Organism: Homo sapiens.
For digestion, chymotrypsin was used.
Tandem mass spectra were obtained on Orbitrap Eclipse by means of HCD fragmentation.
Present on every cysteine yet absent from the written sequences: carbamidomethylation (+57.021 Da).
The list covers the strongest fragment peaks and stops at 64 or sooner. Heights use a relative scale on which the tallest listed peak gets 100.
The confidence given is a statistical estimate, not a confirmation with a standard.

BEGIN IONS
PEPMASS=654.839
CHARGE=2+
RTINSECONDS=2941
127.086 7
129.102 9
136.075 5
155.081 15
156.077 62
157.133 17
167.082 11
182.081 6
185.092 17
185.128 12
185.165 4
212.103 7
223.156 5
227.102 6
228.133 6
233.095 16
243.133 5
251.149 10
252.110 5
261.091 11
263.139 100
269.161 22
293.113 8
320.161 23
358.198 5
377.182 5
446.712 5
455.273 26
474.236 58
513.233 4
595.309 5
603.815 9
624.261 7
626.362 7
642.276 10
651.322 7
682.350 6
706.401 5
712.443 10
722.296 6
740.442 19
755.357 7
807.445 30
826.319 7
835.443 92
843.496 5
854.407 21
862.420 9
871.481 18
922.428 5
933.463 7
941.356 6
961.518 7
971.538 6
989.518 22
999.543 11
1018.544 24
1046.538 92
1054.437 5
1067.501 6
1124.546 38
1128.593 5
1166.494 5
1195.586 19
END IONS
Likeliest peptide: LAGGRPPGEPGGPF [very high]
Mods: none; Elemental formula: C59H89N17O17; Cleavages seen: 8 of 13; Taxon: Homo sapiens; Residues whose order the peaks leave open: G3-R5, P6-G8, P13-F14
Marked peaks: 127.086 (int. PG-CO), 155.081 (int. PG), 157.133 (a2), 185.128 (b2), 212.103 (int. PGG), 227.102 (int. EP), 263.139 (y2), 320.161 (y3), 377.182 (y4), 455.273 (b5), 474.236 (y5), 706.401 (b8), 807.445 (a9), 835.443 (b9), 854.407 (y9), 961.518 (a11), 989.518 (b11), 1018.544 (a12), 1046.538 (b12), 1124.546 (y12), 1195.586 (y13)